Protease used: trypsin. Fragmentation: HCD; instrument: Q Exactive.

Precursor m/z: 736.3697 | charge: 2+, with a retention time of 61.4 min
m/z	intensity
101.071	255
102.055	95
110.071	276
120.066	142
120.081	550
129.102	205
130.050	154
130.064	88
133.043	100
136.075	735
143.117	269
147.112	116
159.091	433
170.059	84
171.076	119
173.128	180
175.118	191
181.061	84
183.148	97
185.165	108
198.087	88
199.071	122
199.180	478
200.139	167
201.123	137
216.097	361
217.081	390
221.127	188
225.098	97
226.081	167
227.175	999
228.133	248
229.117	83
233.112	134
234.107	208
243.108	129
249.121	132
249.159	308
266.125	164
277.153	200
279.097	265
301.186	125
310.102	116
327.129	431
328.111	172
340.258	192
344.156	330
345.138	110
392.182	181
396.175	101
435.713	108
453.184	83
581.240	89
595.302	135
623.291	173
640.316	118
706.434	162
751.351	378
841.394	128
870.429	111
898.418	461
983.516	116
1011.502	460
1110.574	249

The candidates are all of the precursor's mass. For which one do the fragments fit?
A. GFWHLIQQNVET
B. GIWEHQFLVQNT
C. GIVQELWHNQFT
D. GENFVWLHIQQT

Chosen: B (GIWEHQFLVQNT).

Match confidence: almost certain
Peaks accounted for:
101.071: imm Q
102.055: y1-H2O
110.071: imm H
120.066: y1
120.081: imm F
143.117: a2
159.091: imm W
216.097: y2-H2O
217.081: y2-NH3
234.107: y2
344.156: y3-H2O
345.138: y3-NH3
453.184: internal WEH
623.291: b5
751.351: b6
870.429: a7
898.418: b7
1011.502: b8
1110.574: b9